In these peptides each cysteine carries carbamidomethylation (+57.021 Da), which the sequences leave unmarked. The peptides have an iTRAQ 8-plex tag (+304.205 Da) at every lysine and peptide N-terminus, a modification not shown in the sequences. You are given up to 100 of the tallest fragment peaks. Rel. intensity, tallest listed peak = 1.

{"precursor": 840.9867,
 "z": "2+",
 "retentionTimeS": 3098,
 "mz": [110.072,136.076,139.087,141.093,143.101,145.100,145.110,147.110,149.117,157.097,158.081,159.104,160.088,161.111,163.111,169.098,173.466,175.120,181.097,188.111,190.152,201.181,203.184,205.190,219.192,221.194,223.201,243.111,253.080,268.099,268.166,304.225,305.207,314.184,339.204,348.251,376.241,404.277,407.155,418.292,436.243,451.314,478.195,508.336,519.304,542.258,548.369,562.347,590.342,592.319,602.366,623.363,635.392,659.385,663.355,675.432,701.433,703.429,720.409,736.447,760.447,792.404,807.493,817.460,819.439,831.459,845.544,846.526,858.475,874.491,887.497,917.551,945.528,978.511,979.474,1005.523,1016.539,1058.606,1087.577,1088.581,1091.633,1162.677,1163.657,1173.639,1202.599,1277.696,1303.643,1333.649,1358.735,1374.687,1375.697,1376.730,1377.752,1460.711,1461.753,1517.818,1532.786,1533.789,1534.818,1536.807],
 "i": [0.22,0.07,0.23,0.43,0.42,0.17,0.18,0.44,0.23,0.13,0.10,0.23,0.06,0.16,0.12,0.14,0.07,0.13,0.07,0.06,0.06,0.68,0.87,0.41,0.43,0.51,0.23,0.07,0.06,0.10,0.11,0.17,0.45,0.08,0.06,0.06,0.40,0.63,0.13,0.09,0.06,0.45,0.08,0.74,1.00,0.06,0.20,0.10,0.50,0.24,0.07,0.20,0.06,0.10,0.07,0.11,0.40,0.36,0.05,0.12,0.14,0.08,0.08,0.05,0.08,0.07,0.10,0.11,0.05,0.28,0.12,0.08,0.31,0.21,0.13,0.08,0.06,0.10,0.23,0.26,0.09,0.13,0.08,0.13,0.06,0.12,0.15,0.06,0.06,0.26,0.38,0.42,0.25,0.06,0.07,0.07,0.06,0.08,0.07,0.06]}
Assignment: VDALGNAIDGK (0.99)
Modified residues: only the fixed ones
Elemental formula: C59[13C]14H125N19[15N]2O23
Theoretical neutral mass: 1679.9668 Da
Precursor error: -4.7 ppm
Explained intensity: 29%
Cleavages seen: 10 of 10
Observed mass: 1679.959 Da
Cleavage: one end was not made by the enzyme
Residues whose order the peaks leave open: none
Explained peaks: 404.277 [b1], 451.314 [y1], 508.336 [y2], 519.304 [b2], 562.347 [a3], 590.342 [b3], 623.363 [y3], 675.432 [a4], 703.429 [b4], 736.447 [y4], 760.447 [b5], 807.493 [y5], 874.491 [b6], 945.528 [b7], 1058.606 [b8], 1091.633 [y8], 1162.677 [y9], 1173.639 [b9], 1277.696 [y10]

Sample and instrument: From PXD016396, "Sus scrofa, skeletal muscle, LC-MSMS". Taxonomy: Sus scrofa domesticus. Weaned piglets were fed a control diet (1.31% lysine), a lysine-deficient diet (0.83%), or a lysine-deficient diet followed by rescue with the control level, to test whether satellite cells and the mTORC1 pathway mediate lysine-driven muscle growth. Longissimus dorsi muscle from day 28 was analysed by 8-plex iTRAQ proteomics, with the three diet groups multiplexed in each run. The proteins were cleaved with trypsin. The instrument was Orbitrap Fusion, and the fragmentation method was HCD.